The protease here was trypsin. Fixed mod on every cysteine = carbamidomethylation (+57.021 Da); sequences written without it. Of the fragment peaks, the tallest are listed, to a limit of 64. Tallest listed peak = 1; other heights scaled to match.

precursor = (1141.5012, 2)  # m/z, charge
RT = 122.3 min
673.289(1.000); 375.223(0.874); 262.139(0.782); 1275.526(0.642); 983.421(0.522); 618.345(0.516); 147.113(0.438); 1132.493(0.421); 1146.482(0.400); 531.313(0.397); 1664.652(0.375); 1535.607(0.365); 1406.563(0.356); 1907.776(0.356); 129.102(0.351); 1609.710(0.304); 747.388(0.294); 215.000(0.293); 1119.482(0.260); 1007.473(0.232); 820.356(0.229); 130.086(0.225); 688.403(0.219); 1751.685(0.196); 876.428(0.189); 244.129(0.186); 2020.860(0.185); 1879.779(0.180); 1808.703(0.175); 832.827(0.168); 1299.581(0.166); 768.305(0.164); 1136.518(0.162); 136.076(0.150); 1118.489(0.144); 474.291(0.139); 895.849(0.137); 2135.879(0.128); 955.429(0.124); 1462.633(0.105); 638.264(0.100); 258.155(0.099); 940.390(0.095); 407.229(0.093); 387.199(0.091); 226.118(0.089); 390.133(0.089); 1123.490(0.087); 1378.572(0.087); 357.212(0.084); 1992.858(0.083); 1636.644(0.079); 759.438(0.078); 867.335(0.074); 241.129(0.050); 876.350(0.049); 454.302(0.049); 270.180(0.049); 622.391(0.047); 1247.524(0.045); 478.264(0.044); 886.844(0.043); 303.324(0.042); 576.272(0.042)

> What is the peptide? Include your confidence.
1) TREGNDFYYEMEESGVLDK (99%)

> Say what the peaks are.
y1-H2O 129.10; y1-NH3 130.09; immonium Y 136.08; y1 147.11; b2-NH3 241.13; y2-H2O 244.13; b2 258.16; y2 262.14; int GVL 270.18; y3-H2O 357.21; y3 375.22; b3 387.20; int EME 390.13; y4 474.29; y5 531.31; y6 618.35; b10++ 638.26; b6 673.29; y7 747.39; b12++ 768.31; b7 820.36; b13++ 832.83; b14-H2O++ 867.34; b14++ 876.35; y8 876.43; b15-H2O++ 895.85; a8 955.43; b8 983.42; y9 1007.47; a9 1118.49; y10-NH3 1119.48; precursor-H2O++ 1132.49; y10 1136.52; b9 1146.48; a10 1247.52; b10 1275.53; y11 1299.58; a11 1378.57; b11 1406.56; y12 1462.63; b12 1535.61; y13 1609.71; b13 1664.65; b14 1751.69; b15 1808.70; a16 1879.78; b16 1907.78; a17 1992.86; b17 2020.86; b18 2135.88